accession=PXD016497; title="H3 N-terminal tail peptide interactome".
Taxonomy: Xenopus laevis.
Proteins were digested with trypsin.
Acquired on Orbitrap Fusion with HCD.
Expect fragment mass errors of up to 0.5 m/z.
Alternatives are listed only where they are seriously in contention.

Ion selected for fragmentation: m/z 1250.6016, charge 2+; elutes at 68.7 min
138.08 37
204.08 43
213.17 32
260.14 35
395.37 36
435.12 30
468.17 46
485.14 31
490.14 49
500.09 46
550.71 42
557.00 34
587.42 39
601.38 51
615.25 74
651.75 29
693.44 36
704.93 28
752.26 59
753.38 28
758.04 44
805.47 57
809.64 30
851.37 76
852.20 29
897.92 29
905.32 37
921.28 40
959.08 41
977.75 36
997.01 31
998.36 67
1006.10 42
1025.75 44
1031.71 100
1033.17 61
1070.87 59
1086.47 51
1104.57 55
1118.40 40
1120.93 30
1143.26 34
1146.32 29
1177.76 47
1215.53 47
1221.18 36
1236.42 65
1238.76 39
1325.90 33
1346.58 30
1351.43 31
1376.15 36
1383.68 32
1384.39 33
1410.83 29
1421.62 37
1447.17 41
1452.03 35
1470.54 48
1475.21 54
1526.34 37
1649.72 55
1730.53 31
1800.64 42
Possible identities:
1) SQDHFHVFVGDLSPEITTDDIK (confidence 0.99)
Modified residues: none | Molecular formula: C111H166N28O38 | Bond coverage: 10 of 21 | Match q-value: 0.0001 | Protein match: Cytotoxic granule associated RNA binding protein TIA1 (tia1.L, Q68EU5) | Taxon: Xenopus laevis | Neutral mass: 2499.189 Da | Order taken from the database: S1-Q2, D3-H4, V9-G10, D11-E15, I16-T18, I21-K22
Matched peaks: 260.14: y2, 468.17: b4, 490.14: y4, 615.25: b5, 752.26: b6, 753.38: b6+i, 805.47: y7, 851.37: b7, 852.20: b7+i, 998.36: b8, 1006.10: b18(2+), 1120.93: b20(2+), 1143.26: y20(2+), 1346.58: y12, 1649.72: y15